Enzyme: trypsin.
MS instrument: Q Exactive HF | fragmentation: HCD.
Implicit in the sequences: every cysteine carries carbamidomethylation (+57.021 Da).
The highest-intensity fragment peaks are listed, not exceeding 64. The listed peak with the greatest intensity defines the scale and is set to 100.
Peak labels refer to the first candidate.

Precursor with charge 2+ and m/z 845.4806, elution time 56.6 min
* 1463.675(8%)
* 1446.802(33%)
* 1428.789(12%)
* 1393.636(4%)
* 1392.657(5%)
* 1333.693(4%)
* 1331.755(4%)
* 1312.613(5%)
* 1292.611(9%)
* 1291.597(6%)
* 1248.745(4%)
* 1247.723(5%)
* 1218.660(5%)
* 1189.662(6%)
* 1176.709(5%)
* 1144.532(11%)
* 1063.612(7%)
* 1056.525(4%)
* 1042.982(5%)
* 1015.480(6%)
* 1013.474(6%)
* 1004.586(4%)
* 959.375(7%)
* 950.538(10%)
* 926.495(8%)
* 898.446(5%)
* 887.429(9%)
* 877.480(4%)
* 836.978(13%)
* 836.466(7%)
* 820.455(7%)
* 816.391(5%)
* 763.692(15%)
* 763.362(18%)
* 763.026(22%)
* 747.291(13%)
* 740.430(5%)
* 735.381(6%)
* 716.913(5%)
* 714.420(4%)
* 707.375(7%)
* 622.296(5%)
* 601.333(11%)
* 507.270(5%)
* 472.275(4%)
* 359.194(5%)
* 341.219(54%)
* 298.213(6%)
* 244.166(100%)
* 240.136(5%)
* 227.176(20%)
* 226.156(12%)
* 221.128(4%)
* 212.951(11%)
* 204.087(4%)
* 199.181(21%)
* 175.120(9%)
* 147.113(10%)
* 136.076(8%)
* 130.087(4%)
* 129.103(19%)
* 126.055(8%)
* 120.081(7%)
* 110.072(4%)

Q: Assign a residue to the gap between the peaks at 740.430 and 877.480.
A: A residue mass of 137.059, that of histidine (H), matches the observed gap of 137.050.

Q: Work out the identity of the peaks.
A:
y1 147.113
y2 244.166
y3 359.194
y4 472.275
y8 950.538
y9 1063.612
y10 1176.709
y11 1247.723
y13(2+) 716.913
b7 740.430
b8 877.480
b11 1218.660
b12 1331.755
b13 1446.802
y1-H2O 129.103
y1-NH3 130.087
y2-H2O 226.156
b2-H2O 240.136
b11-NH3(2+) 601.333
b13-H2O 1428.789
precursor-H2O(2+) 836.466
precursor-NH3(2+) 836.978
int. ALL 298.213
Imm-H 110.072

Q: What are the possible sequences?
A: EKGQALLHDLILDPK (very high)

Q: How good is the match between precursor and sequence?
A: Calc. m/z 845.4803, error +0.3 ppm.

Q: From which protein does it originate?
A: Protein leg1a (leg1a, A5PF61), residues 333 to 347.

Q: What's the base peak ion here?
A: m/z 244.166 is due to y2, that is, the last 2 residues (PK), charge 1+.

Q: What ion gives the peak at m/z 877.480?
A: m/z 877.480 is assigned as b8, that is, the first 8 residues (EKGQALLH), charge 1+.